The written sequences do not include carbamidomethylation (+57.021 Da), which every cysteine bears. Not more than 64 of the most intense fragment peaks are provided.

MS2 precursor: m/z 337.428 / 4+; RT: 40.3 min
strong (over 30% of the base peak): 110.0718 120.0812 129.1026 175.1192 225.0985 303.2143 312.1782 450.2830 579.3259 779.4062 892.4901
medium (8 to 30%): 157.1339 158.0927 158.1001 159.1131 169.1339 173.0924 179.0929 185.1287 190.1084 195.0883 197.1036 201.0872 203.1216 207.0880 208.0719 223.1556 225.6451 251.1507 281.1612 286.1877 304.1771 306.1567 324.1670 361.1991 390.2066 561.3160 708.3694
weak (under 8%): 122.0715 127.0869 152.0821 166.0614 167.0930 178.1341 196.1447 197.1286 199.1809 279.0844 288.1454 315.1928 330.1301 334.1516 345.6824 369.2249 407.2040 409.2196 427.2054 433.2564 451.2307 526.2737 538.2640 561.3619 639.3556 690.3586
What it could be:
* MVSHLAEEFKR (confident, 99%)
Chemical formula: C59H95N17O17S; Intensity explained: 73%; Backbone bonds with an ion: 7 of 10; Observed mass: 1345.683 Da
Peak annotations:
- y1+ +R, 175.1192
- y2+ +K, 303.2143
- y3+ +F, 450.2830
- y3++, 225.6451
- y4+ +E, 579.3259
- y5+ +E, 708.3694
- y6+ +A, 779.4062
- y6++, 390.2066
- y7+ +L, 892.4901
- y1-NH3+, 158.0927
- y2-NH3+, 286.1877
- y3-NH3+, 433.2564
- y4-H2O+, 561.3160
- y4-H2O++, 281.1612
- y5-H2O+, 690.3586
- y5-H2O++, 345.6824
- a2+, 203.1216
- internal LA-CO, 157.1339
- internal AE-CO, 173.0924
- internal LA, 185.1287
- internal SH-CO, 197.1036
- internal AE, 201.0872
- internal SH-H2O, 207.0880
- internal HL-CO, 223.1556
- internal SH, 225.0985
- internal HL, 251.1507
- internal VSH-H2O, 306.1567
- internal VSH, 324.1670
- internal AEE, 330.1301
- internal SHLA, 409.2196
- internal HLAE, 451.2307
- imm. H, 110.0718
- imm. F, 120.0812

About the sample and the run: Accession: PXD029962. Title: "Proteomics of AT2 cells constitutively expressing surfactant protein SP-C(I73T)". Species: Mus musculus. The sample: strain: C57BL/6J; material: isolated lung alveolar type 2 cells; genotype: Sftpc I73T knock-in with Emc3 deletion in AT2 cells (I73T/CreERT;Emc3 flox/flox). The sample was digested using trypsin. MS2 spectra: HCD, acquired on Q Exactive HF.